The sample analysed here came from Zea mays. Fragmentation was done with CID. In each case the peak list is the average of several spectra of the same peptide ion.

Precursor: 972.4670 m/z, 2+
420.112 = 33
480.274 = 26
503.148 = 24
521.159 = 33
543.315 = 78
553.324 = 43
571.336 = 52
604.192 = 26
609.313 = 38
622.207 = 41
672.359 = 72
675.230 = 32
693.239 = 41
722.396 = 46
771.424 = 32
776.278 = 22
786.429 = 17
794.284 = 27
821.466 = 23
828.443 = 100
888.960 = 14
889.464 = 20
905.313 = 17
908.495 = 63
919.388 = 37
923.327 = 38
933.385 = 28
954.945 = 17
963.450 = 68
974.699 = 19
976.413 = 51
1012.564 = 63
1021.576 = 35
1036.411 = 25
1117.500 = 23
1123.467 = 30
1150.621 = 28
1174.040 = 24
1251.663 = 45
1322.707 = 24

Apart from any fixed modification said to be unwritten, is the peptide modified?
Yes, it is modified: carbamidomethylation on C1.

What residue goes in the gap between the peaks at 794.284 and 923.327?
Taking the difference yields 129.043, in agreement with glutamate (E), residue mass 129.043.

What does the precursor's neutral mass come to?
Multiplying (m/z − 1.00728) by 2 gives a neutral mass of 1942.919 Da.

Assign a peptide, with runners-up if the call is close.
C[+57.0215]GSDTTATELSVIESVFK (confidence 99%)

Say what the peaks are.
y(4) (480.27), y(5) (609.31), y(6) (722.40), y(7) (821.47), y(8) (908.50), y(9) (1021.58), y(10) (1150.62), y(11) (1251.66), y(12) (1322.71), b(4) (420.11), b(5) (521.16), b(6) (622.21), b(7) (693.24), b(8) (794.28), b(9) (923.33), b(10) (1036.41), b(5)-H2O (503.15), b(6)-H2O (604.19), b(7)-H2O (675.23), b(8)-H2O (776.28), b(9)-H2O (905.31), precursor-H2O++ (963.45)

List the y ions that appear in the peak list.
y4, y5, y6, y7, y8, y9, y10, y11 and y12.